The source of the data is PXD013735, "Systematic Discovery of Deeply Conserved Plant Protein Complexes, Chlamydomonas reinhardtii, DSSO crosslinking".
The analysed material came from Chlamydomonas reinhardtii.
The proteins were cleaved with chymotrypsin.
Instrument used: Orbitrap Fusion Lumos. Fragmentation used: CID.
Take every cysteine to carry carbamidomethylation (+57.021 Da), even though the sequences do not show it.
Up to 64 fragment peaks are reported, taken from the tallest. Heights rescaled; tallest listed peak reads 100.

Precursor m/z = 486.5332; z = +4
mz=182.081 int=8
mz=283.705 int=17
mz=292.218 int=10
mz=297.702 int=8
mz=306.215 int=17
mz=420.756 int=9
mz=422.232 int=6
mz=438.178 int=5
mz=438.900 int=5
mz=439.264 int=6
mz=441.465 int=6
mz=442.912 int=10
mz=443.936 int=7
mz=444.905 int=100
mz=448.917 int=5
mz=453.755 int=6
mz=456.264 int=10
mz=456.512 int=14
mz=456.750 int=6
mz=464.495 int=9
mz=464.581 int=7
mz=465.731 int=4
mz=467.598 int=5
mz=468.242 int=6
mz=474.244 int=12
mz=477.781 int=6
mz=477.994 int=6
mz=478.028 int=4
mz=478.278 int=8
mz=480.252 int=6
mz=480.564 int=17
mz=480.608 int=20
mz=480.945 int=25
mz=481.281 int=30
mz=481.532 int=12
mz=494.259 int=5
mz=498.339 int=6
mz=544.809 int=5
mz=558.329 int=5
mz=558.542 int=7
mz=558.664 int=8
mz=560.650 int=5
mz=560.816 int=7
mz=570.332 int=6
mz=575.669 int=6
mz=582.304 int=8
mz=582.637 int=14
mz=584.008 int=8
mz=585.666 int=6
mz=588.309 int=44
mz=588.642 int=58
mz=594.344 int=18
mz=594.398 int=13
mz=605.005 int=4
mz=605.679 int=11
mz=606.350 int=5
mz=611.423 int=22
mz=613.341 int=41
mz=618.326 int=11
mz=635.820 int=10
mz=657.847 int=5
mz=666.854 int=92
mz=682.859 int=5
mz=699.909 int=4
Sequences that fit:
1) KKIGALPDVEKSKDSKSL [probable, 90%]
PTMs: none; Calculated mass: 1942.1099 Da; Precursor mass error: -3.2 ppm; Bond coverage: 6 of 17; Observed mass: 1942.104 Da; Order taken from the database: K2-A5, V9-K16, S17-L18
Peak assignments:
* 297.702 = b6-NH3^2
* 306.215 = b6^2
* 444.905 = y12^3
* 498.339 = b5
* 560.816 = y10^2
* 575.669 = b16^3
* 594.398 = b6-NH3
* 605.679 = y17^3
* 611.423 = b6
* 618.326 = y11^2
* 657.847 = y12-H2O^2
* 666.854 = y12^2